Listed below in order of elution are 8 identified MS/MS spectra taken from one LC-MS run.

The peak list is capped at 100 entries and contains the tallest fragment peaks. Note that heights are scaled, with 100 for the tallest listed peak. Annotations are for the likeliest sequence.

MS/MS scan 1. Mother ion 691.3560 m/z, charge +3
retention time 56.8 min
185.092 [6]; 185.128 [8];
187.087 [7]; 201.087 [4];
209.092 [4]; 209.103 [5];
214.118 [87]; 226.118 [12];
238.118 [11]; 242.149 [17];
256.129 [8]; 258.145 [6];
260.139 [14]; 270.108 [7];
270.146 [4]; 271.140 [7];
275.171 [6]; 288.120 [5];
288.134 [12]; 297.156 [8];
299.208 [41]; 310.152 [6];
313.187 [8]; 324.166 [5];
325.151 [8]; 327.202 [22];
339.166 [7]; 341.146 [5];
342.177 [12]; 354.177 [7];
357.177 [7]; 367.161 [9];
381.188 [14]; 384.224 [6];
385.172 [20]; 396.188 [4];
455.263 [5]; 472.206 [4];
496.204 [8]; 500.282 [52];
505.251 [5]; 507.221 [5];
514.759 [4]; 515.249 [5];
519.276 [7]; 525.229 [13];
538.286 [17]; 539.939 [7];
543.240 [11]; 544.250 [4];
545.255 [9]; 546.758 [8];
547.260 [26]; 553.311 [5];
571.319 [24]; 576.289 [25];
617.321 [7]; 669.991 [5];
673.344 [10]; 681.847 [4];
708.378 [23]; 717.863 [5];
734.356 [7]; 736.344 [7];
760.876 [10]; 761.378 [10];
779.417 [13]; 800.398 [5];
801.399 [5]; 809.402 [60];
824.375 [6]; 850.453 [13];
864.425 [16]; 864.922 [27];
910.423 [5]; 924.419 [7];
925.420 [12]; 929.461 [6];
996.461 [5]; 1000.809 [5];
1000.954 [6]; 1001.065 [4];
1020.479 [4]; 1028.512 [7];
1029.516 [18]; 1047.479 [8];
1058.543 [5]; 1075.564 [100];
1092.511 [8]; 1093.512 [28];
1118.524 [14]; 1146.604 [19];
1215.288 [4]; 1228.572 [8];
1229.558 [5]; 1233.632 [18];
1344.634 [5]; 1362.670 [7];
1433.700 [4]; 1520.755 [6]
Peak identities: y2 (275.171) | y4 (500.282) | y5 (571.319) | y6 (708.378) | y7 (779.417) | y8 (850.453) | y10 (1075.564) | y10^2 (538.286) | y11 (1146.604) | y12 (1233.632) | y12^2 (617.321) | y13 (1362.670) | y13^2 (681.847) | y14 (1433.700) | y15 (1520.755) | y15^2 (760.876) | y16^2 (809.402) | b3 (214.118) | b4 (327.202) | b5 (455.263) | y2-17 (258.145) | y10-17 (1058.543) | y16-18^2 (800.398) | y17-18^2 (864.425) | y17-17^2 (864.922) | a4 (299.208) | int. PS (185.092) | int. AI (185.128) | int. AE (201.087) | int. AH (209.103) | int. QP (226.118) | int. PSA-18 (238.118) | int. IQ (242.149) | int. PSA (256.129) | int. SAE-18 (270.108) | int. QAA (271.140) | int. SAE (288.120) | int. APQ (297.156) | int. AIQ (313.187) | int. PQQ (354.177) | int. AAIQ (384.224) | int. PSAE (385.172) | int. PSAES (472.206) | int. PQAAH (505.251) | int. PSAESA (543.240) | int. PQAAHA (576.289) | y15^2 isotope (761.378)
Top candidate: AAAIQPSAESAPQAAHAPQQK
Reliability: secure
Elemental formula: C88H142N28O30 | Error: +0.7 ppm | Intensity explained: 65% | Bonds covered: 15 of 20 | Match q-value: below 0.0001 | From protein: DUF3618 domain-containing protein (CT1769, Q8KBL7) | Measured neutral mass: 2071.046 Da

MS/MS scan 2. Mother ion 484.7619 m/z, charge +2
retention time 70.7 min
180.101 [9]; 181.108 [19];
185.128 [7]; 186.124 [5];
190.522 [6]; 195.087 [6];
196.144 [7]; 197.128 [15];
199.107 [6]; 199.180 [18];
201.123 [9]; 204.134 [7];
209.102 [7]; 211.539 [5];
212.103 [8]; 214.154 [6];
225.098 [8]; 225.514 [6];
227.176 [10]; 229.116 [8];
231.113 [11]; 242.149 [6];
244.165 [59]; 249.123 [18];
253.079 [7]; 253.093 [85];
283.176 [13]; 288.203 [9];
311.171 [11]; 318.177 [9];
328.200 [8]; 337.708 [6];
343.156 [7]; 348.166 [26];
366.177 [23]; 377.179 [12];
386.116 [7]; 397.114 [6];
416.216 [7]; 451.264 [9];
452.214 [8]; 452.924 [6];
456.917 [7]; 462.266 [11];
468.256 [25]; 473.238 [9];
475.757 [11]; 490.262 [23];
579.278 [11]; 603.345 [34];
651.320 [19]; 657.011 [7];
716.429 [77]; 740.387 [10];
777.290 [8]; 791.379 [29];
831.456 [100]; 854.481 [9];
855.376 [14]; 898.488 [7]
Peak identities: y3 (377.179) | y4 (490.262) | y5 (603.345) | y6 (716.429) | y7 (831.456) | b2 (253.093) | b3 (366.177) | y4-17 (473.238) | b3-18 (348.166) | a2 (225.098) | p-18^2 (475.757) | int. LI-28 (199.180) | int. LS (201.123) | int. LI (227.176) | int. DL (229.116)
Top candidate: HDLILSDR
Reliability: secure
Elemental formula: C41H69N13O14 | Error: +0.6 ppm | Intensity explained: 48% | Bonds covered: 5 of 7 | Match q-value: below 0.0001 | From protein: 8-amino-7-oxononanoate synthase (bioF-2, Q8KGB7) | Measured neutral mass: 967.509 Da

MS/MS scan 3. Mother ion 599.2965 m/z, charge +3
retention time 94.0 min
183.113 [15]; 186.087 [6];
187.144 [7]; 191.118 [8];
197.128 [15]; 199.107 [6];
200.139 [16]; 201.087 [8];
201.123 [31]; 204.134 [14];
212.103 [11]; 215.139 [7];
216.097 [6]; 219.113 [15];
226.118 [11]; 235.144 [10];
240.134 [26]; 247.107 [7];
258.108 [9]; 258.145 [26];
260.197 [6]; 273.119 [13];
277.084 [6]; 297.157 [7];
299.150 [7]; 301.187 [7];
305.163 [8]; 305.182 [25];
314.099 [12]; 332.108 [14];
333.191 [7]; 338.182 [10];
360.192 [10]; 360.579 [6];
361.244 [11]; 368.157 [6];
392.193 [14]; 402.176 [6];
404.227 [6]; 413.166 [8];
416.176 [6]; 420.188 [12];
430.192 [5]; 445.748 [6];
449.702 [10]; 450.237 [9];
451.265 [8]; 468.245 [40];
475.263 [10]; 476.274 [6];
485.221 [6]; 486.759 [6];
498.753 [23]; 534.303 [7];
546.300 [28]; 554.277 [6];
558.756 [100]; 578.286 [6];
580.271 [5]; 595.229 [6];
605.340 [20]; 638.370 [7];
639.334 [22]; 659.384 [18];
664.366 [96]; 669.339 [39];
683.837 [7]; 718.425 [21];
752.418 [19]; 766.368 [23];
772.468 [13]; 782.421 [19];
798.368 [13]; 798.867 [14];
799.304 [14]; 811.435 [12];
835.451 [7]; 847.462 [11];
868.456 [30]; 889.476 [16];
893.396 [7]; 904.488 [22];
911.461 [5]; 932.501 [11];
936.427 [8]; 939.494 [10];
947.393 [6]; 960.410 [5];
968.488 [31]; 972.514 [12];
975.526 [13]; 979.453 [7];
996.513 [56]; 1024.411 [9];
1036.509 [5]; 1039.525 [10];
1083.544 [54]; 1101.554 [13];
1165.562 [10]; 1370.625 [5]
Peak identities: y3 (333.191) | y4 (404.227) | y5 (475.263) | y6 (546.300) | y7 (659.384) | y8 (772.468) | b7 (799.304) | b10 (1024.411)
Top candidate: HAGEEM[Oxidation]QPGALLAAAGTR
Reliability: probable
Next best: AKDDTVEM[Oxidation]HIYDTIK picked at isotope +1 [outside chance]
More than one peptide fits the precursor and some of the fragments.
Elemental formula: C74H122N24O26S | Error: -0.3 ppm | Intensity explained: 7% | Bonds covered: 7 of 17 | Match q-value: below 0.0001 | From protein: Molybdopterin molybdenumtransferase (moeA, Q8KCT1) | Measured neutral mass: 1794.868 Da
Probably co-isolated: ISGAGFPVYTGK (2+), giving b2 (201.123) | y2 (204.134) | b3 (258.145) | y3 (305.182) | y4 (468.245) | y6 (664.366) | y7 (811.435) | y8 (868.456) | y9 (939.494) | y10 (996.513) | y11 (1083.544)

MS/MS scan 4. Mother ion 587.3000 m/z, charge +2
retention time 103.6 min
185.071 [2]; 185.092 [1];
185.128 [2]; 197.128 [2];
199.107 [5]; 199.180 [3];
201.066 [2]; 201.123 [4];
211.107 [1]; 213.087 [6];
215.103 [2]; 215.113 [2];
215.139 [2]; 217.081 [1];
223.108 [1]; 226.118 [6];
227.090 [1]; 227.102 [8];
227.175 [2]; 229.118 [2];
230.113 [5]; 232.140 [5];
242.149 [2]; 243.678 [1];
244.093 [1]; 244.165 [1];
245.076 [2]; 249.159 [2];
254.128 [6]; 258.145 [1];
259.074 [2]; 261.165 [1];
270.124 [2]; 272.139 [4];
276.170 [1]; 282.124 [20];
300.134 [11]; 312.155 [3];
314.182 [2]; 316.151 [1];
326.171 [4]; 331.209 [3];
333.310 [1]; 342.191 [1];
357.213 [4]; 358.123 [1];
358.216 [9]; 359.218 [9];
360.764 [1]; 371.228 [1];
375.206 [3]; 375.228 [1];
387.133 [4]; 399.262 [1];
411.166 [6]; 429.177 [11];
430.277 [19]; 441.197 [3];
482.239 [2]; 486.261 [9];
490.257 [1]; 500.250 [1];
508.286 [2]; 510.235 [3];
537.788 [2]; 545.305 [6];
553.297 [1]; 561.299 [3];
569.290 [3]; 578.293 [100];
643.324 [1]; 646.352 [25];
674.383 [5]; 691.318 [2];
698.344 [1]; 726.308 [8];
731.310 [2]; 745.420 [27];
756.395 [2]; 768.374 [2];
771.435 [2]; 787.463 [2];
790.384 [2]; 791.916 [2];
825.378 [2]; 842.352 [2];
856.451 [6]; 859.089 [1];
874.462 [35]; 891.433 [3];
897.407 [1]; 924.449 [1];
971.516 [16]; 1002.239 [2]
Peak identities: y4 (490.257) | y5 (561.299) | y6 (674.383) | y7 (787.463) | b2 (259.074) | b3 (387.133) | p-18^2 (578.293) | int. ESV (316.151)
Top candidate: [Gln->pyro-Glu]-QM[Oxidation]QILAESVR
Reliability: secure
Elemental formula: C49H84N14O17S | Error: -0.4 ppm | Intensity explained: 24% | Bonds covered: 5 of 9 | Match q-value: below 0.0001 | From protein: Arginine--tRNA ligase (argS, Q8KGF3) | Measured neutral mass: 1172.585 Da

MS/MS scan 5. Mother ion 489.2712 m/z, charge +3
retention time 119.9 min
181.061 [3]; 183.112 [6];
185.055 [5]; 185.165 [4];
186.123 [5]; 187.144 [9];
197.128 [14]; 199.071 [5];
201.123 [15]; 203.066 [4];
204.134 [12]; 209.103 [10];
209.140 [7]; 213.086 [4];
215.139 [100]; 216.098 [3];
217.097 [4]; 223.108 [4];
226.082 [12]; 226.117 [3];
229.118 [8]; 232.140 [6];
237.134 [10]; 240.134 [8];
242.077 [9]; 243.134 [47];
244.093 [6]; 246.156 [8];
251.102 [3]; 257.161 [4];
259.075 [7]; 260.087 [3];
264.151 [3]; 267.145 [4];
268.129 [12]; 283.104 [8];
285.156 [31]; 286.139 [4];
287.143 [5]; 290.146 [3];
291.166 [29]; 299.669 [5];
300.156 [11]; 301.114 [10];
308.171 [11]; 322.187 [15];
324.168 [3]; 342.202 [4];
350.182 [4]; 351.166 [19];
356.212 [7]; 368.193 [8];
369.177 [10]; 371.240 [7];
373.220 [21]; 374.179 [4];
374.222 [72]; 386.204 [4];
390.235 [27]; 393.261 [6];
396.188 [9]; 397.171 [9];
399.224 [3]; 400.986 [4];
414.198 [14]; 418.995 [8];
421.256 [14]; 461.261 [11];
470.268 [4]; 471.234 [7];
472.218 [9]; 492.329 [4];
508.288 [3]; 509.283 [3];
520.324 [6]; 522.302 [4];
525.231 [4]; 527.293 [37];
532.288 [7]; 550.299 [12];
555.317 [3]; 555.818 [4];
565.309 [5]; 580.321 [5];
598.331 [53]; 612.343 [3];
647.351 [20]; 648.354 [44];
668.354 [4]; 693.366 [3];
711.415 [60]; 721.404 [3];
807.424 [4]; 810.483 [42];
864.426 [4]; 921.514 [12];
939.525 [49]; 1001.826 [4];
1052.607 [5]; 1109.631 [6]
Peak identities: y2 (204.134) | y3 (291.166) | y4 (390.235) | y5 (527.293) | y5^2 (264.151) | y6 (598.331) | y6^2 (299.669) | y7 (711.415) | y7^2 (356.212) | y8 (810.483) | y9^2 (470.268) | y10 (1052.607) | y11 (1109.631) | y11^2 (555.317) | y12^2 (612.343) | b2 (243.134) | b4 (414.198) | y2-18 (186.123) | y5-18 (509.283) | y6-18 (580.321) | y9-18^2 (461.261) | y13-17^2 (668.354) | b4-18 (396.188) | b4-17 (397.171) | a2 (215.139) | a4 (386.204) | int. EV-28 (201.123) | int. AH (209.103) | int. HV-28 (209.140) | int. EN-28 (216.098) | int. EN-18 (226.082) | int. EV (229.118) | int. HV (237.134) | int. EN (244.093) | int. ENG-18 (283.104) | int. NGL (285.156) | int. GLE (300.156) | int. ENG (301.114) | int. AHV (308.171) | int. LAH (322.187) | int. HVS (324.168) | int. LEV (342.202) | int. GLEV (399.224) | int. VLAH (421.256) | y11^2 isotope (555.818)
Top candidate: LENGLEVLAHVSGK
Reliability: secure
Elemental formula: C64H108N18O21 | Error: -1.3 ppm | Intensity explained: 58% | Bonds covered: 11 of 13 | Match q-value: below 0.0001 | From protein: Translation initiation factor IF-1 (infA, Q8KAJ3) | Measured neutral mass: 1464.792 Da

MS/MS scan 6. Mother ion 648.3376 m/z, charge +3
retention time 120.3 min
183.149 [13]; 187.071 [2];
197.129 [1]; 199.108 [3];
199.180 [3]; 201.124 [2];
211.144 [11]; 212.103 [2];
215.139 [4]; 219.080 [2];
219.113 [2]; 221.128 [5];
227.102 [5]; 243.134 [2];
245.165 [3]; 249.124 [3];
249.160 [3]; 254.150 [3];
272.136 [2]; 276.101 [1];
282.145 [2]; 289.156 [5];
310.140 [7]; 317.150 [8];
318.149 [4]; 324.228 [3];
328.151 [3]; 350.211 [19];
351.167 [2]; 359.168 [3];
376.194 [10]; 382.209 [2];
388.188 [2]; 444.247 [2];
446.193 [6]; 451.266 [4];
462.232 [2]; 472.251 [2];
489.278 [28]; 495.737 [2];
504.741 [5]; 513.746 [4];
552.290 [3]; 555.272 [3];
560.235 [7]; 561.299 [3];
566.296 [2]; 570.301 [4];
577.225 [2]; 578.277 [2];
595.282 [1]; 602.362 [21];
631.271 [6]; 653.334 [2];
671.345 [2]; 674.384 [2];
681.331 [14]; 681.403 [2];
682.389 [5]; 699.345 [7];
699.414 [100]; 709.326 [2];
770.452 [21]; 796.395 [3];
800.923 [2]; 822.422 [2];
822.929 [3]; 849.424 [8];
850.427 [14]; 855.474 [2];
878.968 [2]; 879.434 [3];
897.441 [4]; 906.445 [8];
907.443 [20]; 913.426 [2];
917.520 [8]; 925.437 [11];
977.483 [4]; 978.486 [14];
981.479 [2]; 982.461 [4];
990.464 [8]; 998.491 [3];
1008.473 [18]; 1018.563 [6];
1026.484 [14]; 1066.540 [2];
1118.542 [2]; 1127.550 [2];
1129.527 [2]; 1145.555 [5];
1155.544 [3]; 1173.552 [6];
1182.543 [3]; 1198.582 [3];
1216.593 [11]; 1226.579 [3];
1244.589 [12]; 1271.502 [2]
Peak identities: y3 (376.194) | y4 (489.278) | y5 (602.362) | y6 (699.414) | y6^2 (350.211) | y7 (770.452) | y8 (917.520) | y9 (1018.563) | y14^2 (822.422) | y15^2 (878.968) | b2 (187.071) | b5 (570.301) | b6 (699.345) | b7 (796.395) | b8 (925.437) | b9 (1026.484) | b9^2 (513.746) | b10 (1173.552) | b11 (1244.589) | y2-17 (272.136) | y3-17 (359.168) | y4-17 (472.251) | y6-18 (681.403) | y6-17 (682.389) | b3-18 (282.145) | b5-18 (552.290) | b6-18 (681.331) | b9-18 (1008.473) | b9-18^2 (504.741) | b10-18 (1155.544) | b10-18^2 (578.277) | b11-18 (1226.579) | a6 (671.345) | a8 (897.441) | a9 (998.491) | a10 (1145.555) | a11 (1216.593) | int. PL-28 (183.149) | int. EP-28 (199.108) | int. LS (201.124) | int. PL (211.144) | int. FA (219.113) | int. TF-28 (221.128) | int. EP (227.102) | int. TF (249.124) | int. PET-18 (310.140) | int. PLL (324.228) | int. PET (328.151) | y14^2 isotope (822.929)
Top candidate: EGLNREPETFAPLLSNR
Reliability: secure
Elemental formula: C84H135N25O28 | Error: +0.1 ppm | Intensity explained: 69% | Bonds covered: 12 of 16 | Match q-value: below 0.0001 | From protein: Aspartate carbamoyltransferase catalytic subunit (pyrB, Q8KBI7) | Measured neutral mass: 1941.991 Da
Probably co-isolated: LGM[Oxidation]AGPWDLYR (2+), giving b3 (318.149) | y3 (451.266) | y4 (566.296) | y6 (849.424) | y7 (906.445) | y8 (977.483)

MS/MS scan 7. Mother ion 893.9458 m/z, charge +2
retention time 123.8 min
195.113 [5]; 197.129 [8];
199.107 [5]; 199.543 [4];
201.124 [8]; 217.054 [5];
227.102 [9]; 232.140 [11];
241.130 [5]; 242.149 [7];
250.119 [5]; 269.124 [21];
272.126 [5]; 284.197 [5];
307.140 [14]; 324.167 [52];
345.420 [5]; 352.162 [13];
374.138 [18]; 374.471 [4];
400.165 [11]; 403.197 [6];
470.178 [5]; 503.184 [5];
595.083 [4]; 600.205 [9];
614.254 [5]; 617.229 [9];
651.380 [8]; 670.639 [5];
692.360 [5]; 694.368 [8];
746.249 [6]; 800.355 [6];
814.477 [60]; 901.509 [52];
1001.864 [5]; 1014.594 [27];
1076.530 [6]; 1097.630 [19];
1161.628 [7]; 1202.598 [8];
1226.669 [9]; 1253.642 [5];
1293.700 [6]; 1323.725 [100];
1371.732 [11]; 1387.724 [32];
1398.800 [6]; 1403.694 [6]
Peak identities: y2 (232.140) | y8 (814.477) | y9 (901.509) | y10 (1014.594) | y11 (1161.628) | y13 (1387.724) | y13^2 (694.368) | b4 (269.124) | b5 (400.165) | y11-64 (1097.630) | y12-64 (1226.669) | y13-64 (1323.725) | a4 (241.130) | int. IIG (284.197) | int. PEM[Oxidation] (374.138)
Top candidate: GGPGMPEM[Oxidation]LSPTSAIIGR
Reliability: probable
Elemental formula: C75H127N21O25S2 | Error: +1.0 ppm | Intensity explained: 59% | Bonds covered: 7 of 17 | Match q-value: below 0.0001 | From protein: Dihydroxy-acid dehydratase (ilvD, Q8KER4) | Measured neutral mass: 1785.877 Da

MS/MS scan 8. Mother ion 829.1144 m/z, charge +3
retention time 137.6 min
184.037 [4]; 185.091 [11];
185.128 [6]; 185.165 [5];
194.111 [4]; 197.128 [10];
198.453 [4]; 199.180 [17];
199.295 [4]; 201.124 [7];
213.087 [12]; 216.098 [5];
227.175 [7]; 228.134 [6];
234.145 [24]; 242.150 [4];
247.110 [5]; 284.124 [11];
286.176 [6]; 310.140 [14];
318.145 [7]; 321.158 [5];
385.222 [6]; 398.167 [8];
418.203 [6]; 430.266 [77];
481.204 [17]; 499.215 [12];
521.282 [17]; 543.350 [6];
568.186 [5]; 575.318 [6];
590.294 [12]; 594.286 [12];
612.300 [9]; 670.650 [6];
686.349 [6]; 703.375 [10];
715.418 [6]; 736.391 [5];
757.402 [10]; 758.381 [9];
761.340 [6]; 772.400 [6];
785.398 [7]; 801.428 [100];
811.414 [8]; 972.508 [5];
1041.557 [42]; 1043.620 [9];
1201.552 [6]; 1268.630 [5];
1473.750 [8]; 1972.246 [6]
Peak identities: y2 (234.145) | y4 (430.266) | y5 (543.350) | y10 (1041.557) | y10^2 (521.282) | b2 (227.175) | b7 (703.375) | b7-17 (686.349) | a2 (199.180) | int. GGL (228.134) | int. PDA (284.124) | int. PDAN (398.167) | int. PDANT (499.215) | int. PDANTI (612.300)
Top candidate: IIQAGGYISINSGGLPDANTIPVSK
Reliability: probable
Elemental formula: C110H181N29O36 | Error: -0.4 ppm | Intensity explained: 40% | Bonds covered: 6 of 24 | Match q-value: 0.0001 | From protein: Succinate dehydrogenase, iron-sulfur protein (sdhB, Q8KAA1) | Measured neutral mass: 2484.321 Da

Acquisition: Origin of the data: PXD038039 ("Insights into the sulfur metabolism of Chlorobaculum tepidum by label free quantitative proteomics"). Origin (species): Chlorobaculum tepidum TLS. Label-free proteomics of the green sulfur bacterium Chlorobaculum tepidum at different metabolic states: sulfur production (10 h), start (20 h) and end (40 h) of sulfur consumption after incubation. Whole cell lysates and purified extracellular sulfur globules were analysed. Recorded for this sample: material: whole cell lysate; time: 20 hours post incubation. The protease here was trypsin. Ion dissociation was performed by HCD.